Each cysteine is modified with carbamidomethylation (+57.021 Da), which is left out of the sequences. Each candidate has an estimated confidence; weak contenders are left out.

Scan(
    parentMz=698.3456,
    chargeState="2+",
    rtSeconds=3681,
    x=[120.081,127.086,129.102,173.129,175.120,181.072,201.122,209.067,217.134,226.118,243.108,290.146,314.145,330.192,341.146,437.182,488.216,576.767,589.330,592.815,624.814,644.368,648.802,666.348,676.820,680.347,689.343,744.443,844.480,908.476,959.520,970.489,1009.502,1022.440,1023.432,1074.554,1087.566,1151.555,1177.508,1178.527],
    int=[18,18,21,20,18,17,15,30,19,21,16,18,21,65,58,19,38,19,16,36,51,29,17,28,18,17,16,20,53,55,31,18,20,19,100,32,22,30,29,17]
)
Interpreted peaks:
| m/z | ion |
|---|---|
| 908.48 | y8 |
| 1151.56 | y11 +GAD |
| 624.81 | y12++ +P |
| 488.22 | b5 |
| 129.10 | y1-H2O |
| 844.48 | y8-CH4SO |
| 1087.57 | y11-CH4SO |
| 592.82 | y12-CH4SO++ |
| 217.13 | a2 |
| 666.35 | precursor-CH4SO++ |
| 689.34 | precursor-H2O++ |
| 226.12 | PGA internal |
| 341.15 | PGAD internal |
| 120.08 | immonium F |
Top hit: FPGADPTLTTTM[+15.9949]K
Chance of being right: 90%
Other possibilities: none in contention
Chemical formula: C61H98N14O21S
Calculated mass: 1394.6752 Da
Mass error: +1.1 ppm
Backbone bonds with an ion: 3 of 12
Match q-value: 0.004
From protein: Carbamoyl phosphate synthase large chain (carB, P9WPK3)
Species: Mycobacterium tuberculosis
Measured neutral mass: 1394.677 Da
Residues the ladder does not order: G3-D5, P6-K13

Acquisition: Organism: Mycobacterium tuberculosis H37Rv. The sample was digested using trypsin. Spectra from Orbitrap Eclipse.